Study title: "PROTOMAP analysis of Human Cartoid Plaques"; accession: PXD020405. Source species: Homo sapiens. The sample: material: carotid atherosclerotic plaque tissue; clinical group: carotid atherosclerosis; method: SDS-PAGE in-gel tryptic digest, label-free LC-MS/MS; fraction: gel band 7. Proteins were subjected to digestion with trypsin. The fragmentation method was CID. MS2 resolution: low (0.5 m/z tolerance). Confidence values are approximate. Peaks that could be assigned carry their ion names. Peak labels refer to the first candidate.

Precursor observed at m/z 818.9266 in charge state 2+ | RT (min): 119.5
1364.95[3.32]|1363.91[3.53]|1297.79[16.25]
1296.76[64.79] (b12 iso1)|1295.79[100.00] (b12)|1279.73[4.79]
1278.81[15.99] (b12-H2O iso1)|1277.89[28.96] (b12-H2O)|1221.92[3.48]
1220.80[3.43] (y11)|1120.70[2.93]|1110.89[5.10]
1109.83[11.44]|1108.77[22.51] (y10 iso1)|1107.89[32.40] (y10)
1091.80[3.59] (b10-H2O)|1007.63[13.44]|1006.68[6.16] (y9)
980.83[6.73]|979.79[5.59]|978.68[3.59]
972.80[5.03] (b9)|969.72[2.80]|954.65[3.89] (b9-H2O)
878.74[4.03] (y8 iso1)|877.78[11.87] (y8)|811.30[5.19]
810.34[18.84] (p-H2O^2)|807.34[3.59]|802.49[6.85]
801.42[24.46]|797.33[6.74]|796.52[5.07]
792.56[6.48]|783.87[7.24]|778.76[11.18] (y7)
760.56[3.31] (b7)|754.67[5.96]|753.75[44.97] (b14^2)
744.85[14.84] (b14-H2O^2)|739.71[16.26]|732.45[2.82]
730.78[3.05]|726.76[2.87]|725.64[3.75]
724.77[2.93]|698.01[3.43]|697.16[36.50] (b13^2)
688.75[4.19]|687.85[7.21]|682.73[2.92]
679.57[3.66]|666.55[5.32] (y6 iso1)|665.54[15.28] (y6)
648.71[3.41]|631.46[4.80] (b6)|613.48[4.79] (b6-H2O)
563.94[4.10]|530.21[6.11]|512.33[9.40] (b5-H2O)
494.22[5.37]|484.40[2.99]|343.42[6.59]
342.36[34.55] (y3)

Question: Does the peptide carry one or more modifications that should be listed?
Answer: No, none to report.

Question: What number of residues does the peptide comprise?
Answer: 15 residues.

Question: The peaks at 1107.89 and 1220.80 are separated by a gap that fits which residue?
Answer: The match is leucine or isoleucine (L/I): gap 112.91, residue mass 113.08.

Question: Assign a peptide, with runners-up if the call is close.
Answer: EGETITEVIHGEPII
Reliability: very high, 99%
Other contenders: none

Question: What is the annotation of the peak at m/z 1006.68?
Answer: The peak at m/z 1006.68 belongs to y9, i.e. the last 9 residues (EVIHGEPII), charge 1+.